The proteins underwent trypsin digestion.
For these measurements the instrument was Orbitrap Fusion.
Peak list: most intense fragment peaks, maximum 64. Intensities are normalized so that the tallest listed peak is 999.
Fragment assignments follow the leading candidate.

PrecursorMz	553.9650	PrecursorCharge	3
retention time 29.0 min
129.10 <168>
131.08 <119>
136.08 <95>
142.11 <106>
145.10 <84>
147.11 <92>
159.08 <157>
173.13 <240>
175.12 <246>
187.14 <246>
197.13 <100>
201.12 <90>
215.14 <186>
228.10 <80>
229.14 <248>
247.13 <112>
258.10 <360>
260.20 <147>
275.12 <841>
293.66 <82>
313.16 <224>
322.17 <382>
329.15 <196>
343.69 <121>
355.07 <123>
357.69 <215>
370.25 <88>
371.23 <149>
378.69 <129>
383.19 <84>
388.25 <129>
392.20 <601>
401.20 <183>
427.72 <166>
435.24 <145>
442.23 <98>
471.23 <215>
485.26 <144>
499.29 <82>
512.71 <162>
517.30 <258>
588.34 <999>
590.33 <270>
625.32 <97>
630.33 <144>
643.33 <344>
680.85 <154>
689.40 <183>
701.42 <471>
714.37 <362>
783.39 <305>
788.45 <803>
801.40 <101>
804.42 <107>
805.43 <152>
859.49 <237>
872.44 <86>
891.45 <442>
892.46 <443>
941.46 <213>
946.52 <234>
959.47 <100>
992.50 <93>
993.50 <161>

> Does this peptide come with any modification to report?
None to report.

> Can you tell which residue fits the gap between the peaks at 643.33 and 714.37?
The residue mass of alanine (A) is 71.04, which matches the gap of 71.04.

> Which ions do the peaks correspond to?
y1 +K 147.11, y2 +L 260.20, y3 +Q 388.25, y4 +E 517.30, y5 +A 588.34, y6 +L 701.42, y7 +S 788.45, y8 +A 859.49, y9 +S 946.52, b2 +HH 275.12, b4 +PL 485.26, b5(2+) +T 293.66, b6 +G 643.33, b6(2+) 322.17, b7 +A 714.37, b7(2+) 357.69, b8 +S 801.40, b8(2+) 401.20, b9 +A 872.44, b10 +S 959.47, y1-H2O 129.10, y3-H2O 370.25, y3-NH3 371.23, y4-H2O 499.29, b6-H2O 625.32, b6-H2O(2+) 313.16, b8-H2O 783.39, b8-H2O(2+) 392.20, b9-H2O(2+) 427.72, b10-H2O 941.46, b10-H2O(2+) 471.23, a2 247.13, TG-CO internal 131.08, TG internal 159.08, SL-CO internal 173.13, LT-CO internal 187.14, LT-H2O internal 197.13, SL internal 201.12, LT internal 215.14, AEQ internal 329.15, LAEQ internal 442.23

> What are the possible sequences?
HHPLTGASASLAEQLK
Chance of being right: 0.99
Alternatives: none in contention

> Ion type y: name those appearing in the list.
y1, y2, y3, y4, y5, y6, y7, y8 and y9.

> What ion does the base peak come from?
m/z 588.34 corresponds to y5, i.e. the last 5 residues (AEQLK), charge 1+.

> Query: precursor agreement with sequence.
The deviation from the calculated m/z of 553.9653 is -0.5 ppm.

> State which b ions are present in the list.
b2, b4, b5, b6, b7, b8, b9 and b10.